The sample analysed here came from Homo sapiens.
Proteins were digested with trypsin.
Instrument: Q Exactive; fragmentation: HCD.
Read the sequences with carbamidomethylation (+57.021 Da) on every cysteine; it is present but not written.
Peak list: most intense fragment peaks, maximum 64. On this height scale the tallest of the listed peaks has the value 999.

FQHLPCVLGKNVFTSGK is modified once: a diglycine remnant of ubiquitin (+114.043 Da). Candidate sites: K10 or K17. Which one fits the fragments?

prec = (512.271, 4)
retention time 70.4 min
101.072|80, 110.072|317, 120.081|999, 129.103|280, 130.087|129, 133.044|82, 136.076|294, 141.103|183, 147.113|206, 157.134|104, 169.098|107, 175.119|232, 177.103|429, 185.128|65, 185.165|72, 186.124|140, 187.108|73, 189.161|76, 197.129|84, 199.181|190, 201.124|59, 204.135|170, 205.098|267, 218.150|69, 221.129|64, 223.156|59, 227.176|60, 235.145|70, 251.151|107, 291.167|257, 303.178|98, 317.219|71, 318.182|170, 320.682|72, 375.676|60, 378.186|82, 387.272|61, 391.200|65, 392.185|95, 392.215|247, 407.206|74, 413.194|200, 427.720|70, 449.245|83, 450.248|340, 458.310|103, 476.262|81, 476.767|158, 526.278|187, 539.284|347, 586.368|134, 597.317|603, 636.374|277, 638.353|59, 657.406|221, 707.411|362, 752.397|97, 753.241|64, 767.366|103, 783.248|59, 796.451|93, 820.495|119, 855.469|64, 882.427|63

Placement on K10 fits y3 at 291.167, y4 at 392.215 and y5 at 539.284; placement on K17 does not. Modified at K10: FQHLPCVLGK[GG]NVFTSGK.

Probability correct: 99%
What each peak is:
- 120.081: F immonium
- 539.284: y5
- 110.072: H immonium
- 129.103: y1-H2O
- 291.167: y3
- 392.215: y4
- 147.113: y1
- 413.194: b3
- 526.278: b4
- 204.135: y2
- 186.124: y2-H2O
- 130.087: y1-NH3
- 752.397: y7
- 392.185: b6²⁺
- 133.044: C(cam) immonium
- 476.262: int(QHLP)
- 101.072: Q immonium
- 187.108: y2-NH3
- 882.427: b7
- 638.353: y6
Likely also present: GFLAGYVVAK, charge 2, m/z 512.80; its peaks: b2 205.098, y2 218.150, y3 317.219, b3 318.182, y6 636.374, y7 707.411, y8 820.495